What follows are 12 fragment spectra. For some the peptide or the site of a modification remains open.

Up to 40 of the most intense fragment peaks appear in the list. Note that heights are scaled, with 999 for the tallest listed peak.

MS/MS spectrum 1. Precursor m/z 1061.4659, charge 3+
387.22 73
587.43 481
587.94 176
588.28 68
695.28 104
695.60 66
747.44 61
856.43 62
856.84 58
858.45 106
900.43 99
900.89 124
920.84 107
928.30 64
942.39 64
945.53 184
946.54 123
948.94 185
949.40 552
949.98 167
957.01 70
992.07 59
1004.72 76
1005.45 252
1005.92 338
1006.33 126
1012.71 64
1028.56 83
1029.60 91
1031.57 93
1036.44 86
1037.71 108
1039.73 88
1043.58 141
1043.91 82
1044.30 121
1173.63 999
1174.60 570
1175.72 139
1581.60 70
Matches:
1) [TMTpro]-QASASYDS[Phospho]EEEEEGLPMSYDEK[TMTpro], probability 0.30
2) [TMTpro]-QASAS[Phospho]YDSEEEEEGLPMSYDEK[TMTpro], probability 0.25
3) [TMTpro]-QAS[Phospho]ASYDSEEEEEGLPMSYDEK[TMTpro], probability 0.25
4) [TMTpro]-QASASY[Phospho]DSEEEEEGLPMSYDEK[TMTpro], probability 0.10
The peaks do not settle the modification site.
Measured neutral mass: 3181.376 Da
Fragment ions, taking the likeliest candidate: 1173.63 y7 | 1174.60 y7 isotope | 587.43 y7^2+ | 1005.45 b15^2+ or b16-H3PO4^2+ | 948.94 b14^2+ | 945.53 y5 | 946.54 y5 isotope | 920.84 b13^2+ | 858.45 y4 | 695.28 y3 | 1029.60 y15-H3PO4^2+ | 1581.60 b11 | 856.84 y12-H2O^2+

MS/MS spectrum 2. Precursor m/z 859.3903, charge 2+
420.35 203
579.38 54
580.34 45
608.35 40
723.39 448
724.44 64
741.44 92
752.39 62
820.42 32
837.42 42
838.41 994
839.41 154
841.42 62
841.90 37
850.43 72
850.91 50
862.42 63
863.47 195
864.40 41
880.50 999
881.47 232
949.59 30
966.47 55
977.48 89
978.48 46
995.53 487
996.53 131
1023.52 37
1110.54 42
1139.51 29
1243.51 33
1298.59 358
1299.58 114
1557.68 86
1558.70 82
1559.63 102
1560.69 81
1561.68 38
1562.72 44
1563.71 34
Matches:
1) [TMTpro]-DGMDN[Deamidated]QGGYGSVGR, probability 0.98
Monoisotopic mass: 1716.7698 Da
Mass error: -2.2 ppm
Measured neutral mass: 1716.766 Da
Fragment ions: 880.50 y9 | 838.41 b5 | 995.53 y10 | 723.39 b4 | 1298.59 y13 | 881.47 y9 isotope | 420.35 b1 | 863.47 y9-NH3 | 839.41 b5 isotope | 996.53 y10 isotope | 1299.58 y13 isotope | 977.48 y10-H2O | 850.43 p-H2O^2+ | 724.44 b4 isotope | 862.42 y9-H2O | 752.39 y8 | 966.47 b6 | 1110.54 y11 | 864.40 y9-NH3 isotope | 608.35 b3 | 1023.52 b7 | 1243.51 b9 | 820.42 b5-H2O | 949.59 b6-NH3

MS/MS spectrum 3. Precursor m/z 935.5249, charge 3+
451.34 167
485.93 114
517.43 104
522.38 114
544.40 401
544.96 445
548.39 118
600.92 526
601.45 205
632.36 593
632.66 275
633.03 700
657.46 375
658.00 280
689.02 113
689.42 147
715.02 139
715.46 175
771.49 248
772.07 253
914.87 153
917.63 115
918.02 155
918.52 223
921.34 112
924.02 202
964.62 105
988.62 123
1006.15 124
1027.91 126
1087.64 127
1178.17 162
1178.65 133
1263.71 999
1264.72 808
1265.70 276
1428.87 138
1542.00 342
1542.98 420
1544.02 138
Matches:
1) [TMTpro]-LVGQGASAVLLDLPN[Deamidated]SGGEAQAK[TMTpro], probability 0.85
2) another sequence or form, probability 0.15
Monoisotopic mass: 2803.5577 Da
Mass error: -1.7 ppm
Measured neutral mass: 2803.553 Da
Fragment ions: 1263.71 y10 | 1264.72 y10 isotope | 632.36 y10^2+ or y3-H2O | 600.92 b10^2+ | 544.40 b9^2+ | 657.46 b11^2+ | 1542.00 b13 | 771.49 b13^2+ | 451.34 y1 | 715.02 b12^2+ | 1428.87 b12 | 1087.64 b9 | 988.62 b8 | 917.63 b7 | 522.38 y2 | 689.02 y11^2+ | 921.34 b16^2+ | 964.62 y7 | 517.43 b2

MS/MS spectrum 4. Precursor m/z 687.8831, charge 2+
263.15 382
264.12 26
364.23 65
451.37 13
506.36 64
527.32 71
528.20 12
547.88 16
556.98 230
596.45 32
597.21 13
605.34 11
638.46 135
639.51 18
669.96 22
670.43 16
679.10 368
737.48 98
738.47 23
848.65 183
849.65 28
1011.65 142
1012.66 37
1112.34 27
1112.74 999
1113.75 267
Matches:
1) [TMTpro]-GYIPIYTPF, probability 0.99
Monoisotopic mass: 1373.7556 Da
Mass error: -2.9 ppm
Measured neutral mass: 1373.752 Da
Fragment ions: 1112.74 b7 | 263.15 y2 | 679.10 p-H2O^2+ | 1113.75 b7 isotope | 848.65 b5 | 1011.65 b6 | 638.46 b3 | 737.48 y6 | 527.32 y4 | 364.23 y3 | 1012.66 b6 isotope | 849.65 b5 isotope | 738.47 y6 isotope | 639.51 b3 isotope | 528.20 y4 isotope

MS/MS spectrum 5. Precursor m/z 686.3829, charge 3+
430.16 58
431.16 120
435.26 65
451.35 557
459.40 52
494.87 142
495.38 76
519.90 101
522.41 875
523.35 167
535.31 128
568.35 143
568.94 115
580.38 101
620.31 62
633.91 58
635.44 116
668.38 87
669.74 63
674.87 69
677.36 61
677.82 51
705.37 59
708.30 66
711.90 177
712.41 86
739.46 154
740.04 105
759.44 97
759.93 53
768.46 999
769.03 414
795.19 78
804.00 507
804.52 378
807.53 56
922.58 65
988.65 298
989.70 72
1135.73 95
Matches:
1) [TMTpro]-SLPSDLAFN[Deamidated]GDLAK[TMTpro], probability 0.99
Monoisotopic mass: 2056.1338 Da
Mass error: -3.3 ppm
Measured neutral mass: 2056.127 Da
Fragment ions: 768.46 b12^2+ | 522.41 y2 | 451.35 y1 | 804.00 b13^2+ | 804.52 b5 | 988.65 b7 | 711.90 b11^2+ | 523.35 y2 isotope | 568.35 b8^2+ | 494.87 b7^2+ | 535.31 y7^2+ | 635.44 y3 | 759.44 b12-H2O^2+ | 1135.73 b8 | 795.19 b13-H2O^2+ | 989.70 b7 isotope | 922.58 y6 | 807.53 y5

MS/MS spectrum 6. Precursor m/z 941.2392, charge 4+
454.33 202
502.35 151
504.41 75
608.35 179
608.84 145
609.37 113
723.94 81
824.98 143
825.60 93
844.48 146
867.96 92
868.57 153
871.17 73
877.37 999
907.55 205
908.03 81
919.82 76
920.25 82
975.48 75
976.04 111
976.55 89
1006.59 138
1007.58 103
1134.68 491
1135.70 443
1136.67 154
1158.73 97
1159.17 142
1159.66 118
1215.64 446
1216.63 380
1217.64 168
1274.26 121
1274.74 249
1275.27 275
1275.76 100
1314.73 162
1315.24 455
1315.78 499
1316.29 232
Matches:
1) [TMTpro]-QAQQM[Oxidation]VQPQSPVAVSQSK[TMTpro]PGC[Carbamidomethyl]YDN[Deamidated]GK[TMTpro], probability 0.75
2) another sequence or form, probability 0.25
Measured neutral mass: 3760.928 Da
Fragment ions: 1134.68 b7 | 1215.64 y8 | 1135.70 b7 isotope | 1216.63 y8 isotope | 907.55 b5 | 608.35 y8^2+ | 1314.73 y19^2+ | 1006.59 b6 | 1274.26 b18^2+ | 1007.58 b6 isotope | 1158.73 y16^2+ | 867.96 y10^2+ | 919.82 y20^3+ | 975.48 y12^2+ | 504.41 b2

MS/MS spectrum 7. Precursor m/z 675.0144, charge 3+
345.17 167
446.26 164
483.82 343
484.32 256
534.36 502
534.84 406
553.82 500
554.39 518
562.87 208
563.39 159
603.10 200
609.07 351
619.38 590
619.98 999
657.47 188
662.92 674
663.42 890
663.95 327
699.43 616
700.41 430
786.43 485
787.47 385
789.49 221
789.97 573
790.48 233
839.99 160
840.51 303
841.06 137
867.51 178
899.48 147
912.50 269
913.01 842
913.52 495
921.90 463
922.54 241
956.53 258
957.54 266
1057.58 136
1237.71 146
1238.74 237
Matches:
1) [TMTpro]-NTFAEVTGLSPGVTYY, probability 0.90
Monoisotopic mass: 2022.0271 Da
Mass error: -2.8 ppm
Measured neutral mass: 2022.021 Da
Fragment ions: 662.92 b10^2+ | 699.43 y6 | 619.38 b9^2+ | 553.82 b8-H2O^2+ | 786.43 y7 | 921.90 b15^2+ | 912.50 b15-H2O^2+ | 956.53 y9 | 789.49 b13^2+ | 562.87 b8^2+ | 867.51 b5 | 345.17 y2 | 446.26 y3 | 839.99 b14^2+ | 899.48 y8 | 1237.71 b9 | 1057.58 y10

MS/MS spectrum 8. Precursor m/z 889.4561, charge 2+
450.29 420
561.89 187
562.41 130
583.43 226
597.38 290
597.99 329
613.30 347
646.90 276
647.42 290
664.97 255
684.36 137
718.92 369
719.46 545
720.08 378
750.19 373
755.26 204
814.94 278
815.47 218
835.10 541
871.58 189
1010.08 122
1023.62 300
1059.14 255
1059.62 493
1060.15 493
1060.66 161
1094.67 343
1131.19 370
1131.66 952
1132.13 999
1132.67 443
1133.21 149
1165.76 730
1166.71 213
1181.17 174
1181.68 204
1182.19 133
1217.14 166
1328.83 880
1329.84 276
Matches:
1) [TMTpro]-VGLTNYAAAYC[Carbamidomethyl]TGL, probability 0.55
2) another sequence or form, probability 0.45
Measured neutral mass: 1776.898 Da
Fragment ions: 1328.83 b10 | 1165.76 b9 | 450.29 y4 | 613.30 y5 | 1094.67 b8 | 1023.62 b7 | 647.42 a4 | 1329.84 b10 isotope | 1166.71 b9 isotope | 755.26 y7 | 684.36 y6

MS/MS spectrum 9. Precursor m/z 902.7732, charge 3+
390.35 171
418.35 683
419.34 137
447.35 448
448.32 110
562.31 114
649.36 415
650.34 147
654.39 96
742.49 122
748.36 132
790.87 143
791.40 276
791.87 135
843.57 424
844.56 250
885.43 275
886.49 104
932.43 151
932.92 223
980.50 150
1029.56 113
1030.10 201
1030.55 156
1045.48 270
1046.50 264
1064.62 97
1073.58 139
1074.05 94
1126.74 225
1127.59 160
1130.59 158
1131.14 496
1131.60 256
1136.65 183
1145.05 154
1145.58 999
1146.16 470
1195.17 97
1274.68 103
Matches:
1) [TMTpro]-IPQVTPADSGEYVC[Carbamidomethyl]HVSN[Deamidated]GAGSR, probability 0.98
Monoisotopic mass: 2705.3040 Da
Mass error: -2.3 ppm
Measured neutral mass: 2705.298 Da
Fragment ions: 418.35 b1 | 447.35 y5 | 843.57 b5 | 649.36 y7 | 885.43 y9 | 1045.48 y10 | 844.56 b5 isotope | 1126.74 b8 | 390.35 y4 or a1 | 1127.59 b8 isotope | 1130.59 b18^2+ | 1145.05 y22^2+ | 932.43 y18^2+ | 650.34 y7 isotope | 790.87 y15^2+ | 419.34 b1 isotope | 748.36 y8 | 742.49 b4 | 562.31 y6 | 1029.56 b16^2+ | 448.32 y5 isotope | 886.49 y9 isotope | 654.39 y12^2+

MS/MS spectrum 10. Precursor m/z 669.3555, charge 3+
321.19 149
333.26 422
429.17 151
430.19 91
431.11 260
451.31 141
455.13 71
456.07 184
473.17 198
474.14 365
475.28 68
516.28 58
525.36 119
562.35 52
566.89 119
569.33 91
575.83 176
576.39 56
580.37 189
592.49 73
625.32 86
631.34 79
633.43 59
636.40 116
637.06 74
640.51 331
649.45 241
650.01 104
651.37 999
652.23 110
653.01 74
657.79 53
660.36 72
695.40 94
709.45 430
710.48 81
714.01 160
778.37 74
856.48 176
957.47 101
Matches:
1) TEADAEK[TMTpro]TFEEK[TMTpro], probability 0.99
Monoisotopic mass: 2005.0501 Da
Mass error: -2.7 ppm
Measured neutral mass: 2005.045 Da
Fragment ions: 709.45 y3 | 640.51 b9-H2O^2+ | 649.45 b9^2+ | 580.37 y2 | 856.48 y4 | 575.83 b8^2+ | 714.01 b10^2+ | 451.31 y1 | 525.36 b7^2+ | 566.89 b8-H2O^2+ | 957.47 y5 | 695.40 y6^2+ | 569.33 y9^3+ | 710.48 y3 isotope | 778.37 b11^2+ | 516.28 b7-H2O^2+ | 562.35 y2-H2O

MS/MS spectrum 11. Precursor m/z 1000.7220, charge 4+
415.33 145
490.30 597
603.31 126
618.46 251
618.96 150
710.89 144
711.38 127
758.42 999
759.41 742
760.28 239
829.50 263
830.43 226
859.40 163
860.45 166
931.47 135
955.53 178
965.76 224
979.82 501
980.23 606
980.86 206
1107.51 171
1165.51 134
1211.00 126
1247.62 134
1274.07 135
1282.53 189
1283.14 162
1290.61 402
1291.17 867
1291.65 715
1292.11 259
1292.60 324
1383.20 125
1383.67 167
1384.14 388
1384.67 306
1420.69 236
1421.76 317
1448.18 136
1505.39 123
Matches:
1) [TMTpro]-GQPGNAYDGAGQPSAAYLSMSQGAVAN[Deamidated]ANSTPPPYER, probability 0.25
2) [TMTpro]-GQPGNAYDGAGQPSAAYLSMSQGAVANAN[Deamidated]STPPPYER, probability 0.25
3) another sequence or form, probability 0.50
The peaks do not settle the modification site.
Measured neutral mass: 3998.859 Da
Fragment ions, taking the likeliest candidate: 758.42 y6 or b5 | 490.30 b2 | 1290.61 y25^2+ | 829.50 b6 | 618.46 b10^2+ | 1420.69 b12 | 955.53 b17^2+ | 1107.51 b8 | 859.40 y7 | 415.33 b6^2+ | 710.89 b12^2+ | 1383.20 y27^2+

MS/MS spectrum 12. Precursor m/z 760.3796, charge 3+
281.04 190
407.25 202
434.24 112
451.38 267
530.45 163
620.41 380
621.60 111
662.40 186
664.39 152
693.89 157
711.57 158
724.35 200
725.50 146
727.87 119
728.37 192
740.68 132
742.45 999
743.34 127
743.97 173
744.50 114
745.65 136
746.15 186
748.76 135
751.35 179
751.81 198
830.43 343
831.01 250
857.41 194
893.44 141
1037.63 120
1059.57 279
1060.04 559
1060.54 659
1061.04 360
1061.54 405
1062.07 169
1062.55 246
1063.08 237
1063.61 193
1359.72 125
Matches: not identified
Measured neutral mass: 2278.117 Da

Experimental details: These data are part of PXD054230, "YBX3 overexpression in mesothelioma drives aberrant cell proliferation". organism=Homo sapiens. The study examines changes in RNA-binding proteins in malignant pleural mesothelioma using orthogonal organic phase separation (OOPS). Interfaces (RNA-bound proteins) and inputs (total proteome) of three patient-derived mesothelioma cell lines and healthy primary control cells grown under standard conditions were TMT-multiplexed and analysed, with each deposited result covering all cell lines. The protein sample was treated with trypsin for digestion. Fragmentation was carried out by CID, with Orbitrap Fusion Lumos as the instrument. MS2 resolution: low (0.5 m/z tolerance).